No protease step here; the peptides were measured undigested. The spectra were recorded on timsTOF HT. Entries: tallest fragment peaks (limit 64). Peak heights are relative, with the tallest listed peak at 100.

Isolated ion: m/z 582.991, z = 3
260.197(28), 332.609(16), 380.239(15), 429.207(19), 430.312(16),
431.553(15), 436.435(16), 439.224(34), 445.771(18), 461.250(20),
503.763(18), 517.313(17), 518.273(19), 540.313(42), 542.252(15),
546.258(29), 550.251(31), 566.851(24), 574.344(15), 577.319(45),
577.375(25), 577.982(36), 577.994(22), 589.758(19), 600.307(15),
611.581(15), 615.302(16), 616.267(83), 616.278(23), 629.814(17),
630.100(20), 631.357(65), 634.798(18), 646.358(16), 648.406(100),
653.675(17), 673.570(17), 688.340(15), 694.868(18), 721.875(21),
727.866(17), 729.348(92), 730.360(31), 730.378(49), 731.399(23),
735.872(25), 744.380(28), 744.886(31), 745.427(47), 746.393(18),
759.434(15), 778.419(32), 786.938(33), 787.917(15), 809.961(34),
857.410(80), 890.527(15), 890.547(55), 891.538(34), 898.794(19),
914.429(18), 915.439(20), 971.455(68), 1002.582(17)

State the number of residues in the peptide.
Its length is 16 residues.

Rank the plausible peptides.
  [Acetyl]-SQSRDLQGGKAFGLLK (secure)

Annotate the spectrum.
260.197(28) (y2), 332.609(16) (?), 380.239(15) (y7-NH3 2+), 429.207(19) (b7 2+), 430.312(16) (?),
431.553(15) (?), 436.435(16) (?), 439.224(34) (?), 445.771(18) (y9 2+), 461.250(20) (?),
503.763(18) (?), 517.313(17) (?), 518.273(19) (?), 540.313(42) (?), 542.252(15) (?),
546.258(29) (?), 550.251(31) (?), 566.851(24) (?), 574.344(15) (?), 577.319(45) (precursor-NH3 3+),
577.375(25) (y5), 577.982(36) (?), 577.994(22) (?), 589.758(19) (?), 600.307(15) (?),
611.581(15) (?), 615.302(16) (?), 616.267(83) (b5), 616.278(23) (?), 629.814(17) (?),
630.100(20) (?), 631.357(65) (?), 634.798(18) (?), 646.358(16) (?), 648.406(100) (y6),
653.675(17) (?), 673.570(17) (?), 688.340(15) (?), 694.868(18) (?), 721.875(21) (?),
727.866(17) (?), 729.348(92) (b6), 730.360(31) (?), 730.378(49) (?), 731.399(23) (?),
735.872(25) (b14-NH3 2+), 744.380(28) (b14 2+), 744.886(31) (b14 2+ isotope), 745.427(47) (y14 2+), 746.393(18) (?),
759.434(15) (?), 778.419(32) (?), 786.938(33) (?), 787.917(15) (?), 809.961(34) (?),
857.410(80) (b7), 890.527(15) (?), 890.547(55) (y9), 891.538(34) (?), 898.794(19) (?),
914.429(18) (b8), 915.439(20) (b8 isotope), 971.455(68) (b9), 1002.582(17) (?)